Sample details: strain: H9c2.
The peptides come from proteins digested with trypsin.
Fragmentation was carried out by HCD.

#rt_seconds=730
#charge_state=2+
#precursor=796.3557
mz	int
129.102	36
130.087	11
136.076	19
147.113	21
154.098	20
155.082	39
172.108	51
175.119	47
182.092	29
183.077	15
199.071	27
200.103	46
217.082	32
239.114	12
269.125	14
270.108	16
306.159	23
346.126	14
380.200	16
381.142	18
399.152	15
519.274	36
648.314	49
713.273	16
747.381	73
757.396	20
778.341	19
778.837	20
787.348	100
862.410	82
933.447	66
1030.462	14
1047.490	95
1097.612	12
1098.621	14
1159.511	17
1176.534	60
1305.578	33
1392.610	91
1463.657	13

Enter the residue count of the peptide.
14 amino acid residues.

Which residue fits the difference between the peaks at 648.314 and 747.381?
It works out to 99.067, which fits valine (V) (residue mass 99.068).

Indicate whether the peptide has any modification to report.
No reportable modification.

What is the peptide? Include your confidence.
QASEENADVENVMR (confidence 0.99)

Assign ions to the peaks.
y1 175.119, y2 306.159, y4 519.274, y5 648.314, y6 747.381, y7 862.410, y8 933.447, y9 1047.490, y10 1176.534, y11 1305.578, y12 1392.610, y13 1463.657, b2 200.103, y9-NH3 1030.462, y10-NH3 1159.511, b2-H2O 182.092, b2-NH3 183.077, b3-H2O 269.125, b3-NH3 270.108, b4-NH3 399.152, b7-NH3 713.273, a2 172.108, prec-H2O(2+) 787.348, int SE-H2O 199.071, int SE 217.082, int SEE 346.126

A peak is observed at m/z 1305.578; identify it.
The signal at m/z 1305.578 is annotated y11: the last 11 residues (EENADVENVMR), charge 1+.

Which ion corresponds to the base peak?
m/z 787.348 = prec-H2O(2+); the whole peptide after loss of water.